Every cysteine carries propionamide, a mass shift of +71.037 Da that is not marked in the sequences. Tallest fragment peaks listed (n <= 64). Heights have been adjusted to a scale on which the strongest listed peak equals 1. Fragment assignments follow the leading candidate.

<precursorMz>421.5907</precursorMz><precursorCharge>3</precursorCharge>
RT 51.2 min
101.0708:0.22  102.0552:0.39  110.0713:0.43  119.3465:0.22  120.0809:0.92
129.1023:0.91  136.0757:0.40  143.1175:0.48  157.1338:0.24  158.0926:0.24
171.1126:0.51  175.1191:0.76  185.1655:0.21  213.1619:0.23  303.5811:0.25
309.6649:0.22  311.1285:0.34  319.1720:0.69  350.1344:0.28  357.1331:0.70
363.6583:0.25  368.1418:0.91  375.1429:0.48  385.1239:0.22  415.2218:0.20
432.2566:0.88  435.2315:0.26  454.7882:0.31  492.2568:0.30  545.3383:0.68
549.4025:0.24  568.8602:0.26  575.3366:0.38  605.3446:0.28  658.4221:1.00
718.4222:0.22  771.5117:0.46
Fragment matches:
m/z 175.1191: y1 +R
m/z 319.1720: y3 +SG
m/z 432.2566: y4 +I
m/z 545.3383: y5 +I
m/z 658.4221: y6 +L
m/z 771.5117: y7 +I
m/z 454.7882: y8^2 +H
m/z 575.3366: y11^2 +GPS
m/z 171.1126: b2 +LG
m/z 492.2568: b5 +PSH
m/z 605.3446: b6 +I
m/z 718.4222: b7 +L
m/z 158.0926: y1-NH3
m/z 143.1175: a2
m/z 435.2315: internal PSHI
m/z 110.0713: imm. H
Sequences that fit:
  LGPSHILIISGR (near certain)
Mods: none; Formula: C57H99N17O15; Calculated mass: 1261.7507 Da; Matched intensity: 49%; Backbone bonds with an ion: 9 of 11; Species: Bos taurus; Measured neutral mass: 1261.750 Da

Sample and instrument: The sample originates from Bos taurus. Sample conditions: strain: German Holstein; material: kidney cortex and medulla; medium: total mixed ration, 15% crude protein. The digesting enzyme was trypsin. The mass spectrometer was Q Exactive HF.